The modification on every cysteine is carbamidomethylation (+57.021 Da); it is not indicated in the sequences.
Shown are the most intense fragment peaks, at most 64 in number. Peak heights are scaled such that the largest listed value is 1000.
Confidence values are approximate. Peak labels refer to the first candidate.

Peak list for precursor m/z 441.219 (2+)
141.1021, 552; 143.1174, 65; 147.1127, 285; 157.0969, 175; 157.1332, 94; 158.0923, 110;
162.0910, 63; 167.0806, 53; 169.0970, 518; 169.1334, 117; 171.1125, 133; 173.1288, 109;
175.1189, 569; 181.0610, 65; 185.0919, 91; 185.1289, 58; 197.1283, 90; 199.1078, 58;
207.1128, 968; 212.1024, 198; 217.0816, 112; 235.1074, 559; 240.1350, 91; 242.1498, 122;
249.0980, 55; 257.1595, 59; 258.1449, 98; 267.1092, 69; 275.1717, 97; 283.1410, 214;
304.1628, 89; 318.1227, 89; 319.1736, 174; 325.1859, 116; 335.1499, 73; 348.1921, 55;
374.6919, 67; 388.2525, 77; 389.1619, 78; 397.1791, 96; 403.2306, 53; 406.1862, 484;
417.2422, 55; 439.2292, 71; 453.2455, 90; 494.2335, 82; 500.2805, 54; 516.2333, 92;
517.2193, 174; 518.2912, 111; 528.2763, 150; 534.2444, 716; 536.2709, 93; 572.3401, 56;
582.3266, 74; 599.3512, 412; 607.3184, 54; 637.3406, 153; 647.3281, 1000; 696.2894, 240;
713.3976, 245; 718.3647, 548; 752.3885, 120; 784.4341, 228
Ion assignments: 157.1332 -> internal AL-CO, 158.0923 -> y(1)-NH3+, 175.1189 -> y(1)+, 185.1289 -> internal AL, 207.1128 -> a(2)+, 235.1074 -> b(2)+, 242.1498 -> internal LQ, 318.1227 -> y(2)-NH3+, 335.1499 -> y(2)+, 348.1921 -> b(3)+, 389.1619 -> y(3)-NH3+, 406.1862 -> y(3)+, 516.2333 -> y(4)-H2O+, 517.2193 -> y(4)-NH3+, 534.2444 -> y(4)+, 647.3281 -> y(5)+, 718.3647 -> y(6)+
Interpretation: YALQACR
Posterior probability: 0.99
Formula: C37H60N12O11S
Calculated monoisotopic mass: 880.4225 Da
Source protein: Macrophage mannose receptor 1 (Mrc1, D3ZD31)
Location: 393-399
Observed mass: 880.423 Da

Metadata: organism=Rattus norvegicus. Sample details: strain: Sprague-Dawley; material: liver; treatment: disulfiram; dose: 100 mg/kg body weight; medium: standard diet; time: 12 weeks. Protein digestion was performed with trypsin. Which instrument and fragmentation? Q Exactive and HCD.